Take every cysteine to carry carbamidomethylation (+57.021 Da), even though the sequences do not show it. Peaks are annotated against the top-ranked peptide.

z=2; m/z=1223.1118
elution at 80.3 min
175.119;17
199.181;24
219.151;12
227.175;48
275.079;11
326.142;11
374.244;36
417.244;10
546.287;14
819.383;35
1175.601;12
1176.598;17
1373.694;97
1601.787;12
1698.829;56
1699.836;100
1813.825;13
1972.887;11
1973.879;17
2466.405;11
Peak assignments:
175.12 → y1
417.24 → y3
546.29 → y4
819.38 → y7
1175.60 → y11
1373.69 → y13
1601.79 → y15
1698.83 → y16
1972.89 → y18
227.18 → b2
374.24 → b3
199.18 → a2
275.08 → CN internal
1176.60 → y11 M+1
1699.84 → y16 M+1
1973.88 → y18 M+1
Top hit: LIFVCNPNNPTGTVVSADELER 99%
PTMs: only the fixed ones | Elemental formula: C105H169N29O36S | Monoisotopic mass: 2444.2006 Da | Share of listed intensity explained: 92% | Cleavages seen: 11 of 21 | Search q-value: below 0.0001

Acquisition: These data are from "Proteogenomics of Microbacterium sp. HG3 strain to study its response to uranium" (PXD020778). The biological material was derived from Microbacterium sp. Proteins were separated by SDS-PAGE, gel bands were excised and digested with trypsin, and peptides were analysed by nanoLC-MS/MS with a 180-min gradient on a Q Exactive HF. Experimental condition: strain: HG3. Peptides were produced with trypsin as the protease. Acquisition instrument: Q Exactive HF.